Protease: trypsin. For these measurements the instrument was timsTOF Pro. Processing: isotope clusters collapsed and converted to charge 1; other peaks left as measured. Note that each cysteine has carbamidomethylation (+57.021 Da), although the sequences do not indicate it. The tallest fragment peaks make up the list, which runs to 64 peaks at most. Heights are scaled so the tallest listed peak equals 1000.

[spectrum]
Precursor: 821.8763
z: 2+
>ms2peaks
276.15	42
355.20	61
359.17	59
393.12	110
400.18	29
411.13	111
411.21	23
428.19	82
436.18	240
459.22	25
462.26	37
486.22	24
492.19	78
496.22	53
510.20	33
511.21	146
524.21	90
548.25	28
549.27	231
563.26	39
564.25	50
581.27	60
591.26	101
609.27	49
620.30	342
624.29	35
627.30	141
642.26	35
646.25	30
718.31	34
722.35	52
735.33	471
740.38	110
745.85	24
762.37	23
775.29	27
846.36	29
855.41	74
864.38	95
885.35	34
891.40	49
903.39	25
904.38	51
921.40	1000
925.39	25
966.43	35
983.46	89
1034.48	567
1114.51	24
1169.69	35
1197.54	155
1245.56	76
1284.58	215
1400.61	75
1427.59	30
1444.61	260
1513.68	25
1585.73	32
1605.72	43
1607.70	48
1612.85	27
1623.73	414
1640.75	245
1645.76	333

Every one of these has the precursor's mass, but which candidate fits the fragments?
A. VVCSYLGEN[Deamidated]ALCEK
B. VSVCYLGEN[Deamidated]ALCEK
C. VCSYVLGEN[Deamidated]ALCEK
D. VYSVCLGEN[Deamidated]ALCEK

The answer is A, VVCSYLGEN[Deamidated]ALCEK. Matched ions (b and y): 14 for A, 11 for B, 11 for C and 10 for D.

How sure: almost certain, 99%
Fragment ions:
* 276.15 = y_2
* 359.17 = b_3
* 393.12 = int(CSY-18)
* 411.13 = int(CSY)
* 428.19 = b_4-18
* 436.18 = y_3
* 510.20 = int(VCSY)
* 524.21 = int(CSYL)
* 549.27 = y_4
* 581.27 = a_5
* 591.26 = b_5-18
* 609.27 = b_5
* 620.30 = y_5
* 718.31 = y_6-17
* 722.35 = b_6
* 735.33 = y_6
* 846.36 = y_7-18
* 864.38 = y_7
* 903.39 = y_8-18
* 921.40 = y_8
* 1034.48 = y_9
* 1197.54 = y_10
* 1284.58 = y_11
* 1427.59 = y_12-17
* 1444.61 = y_12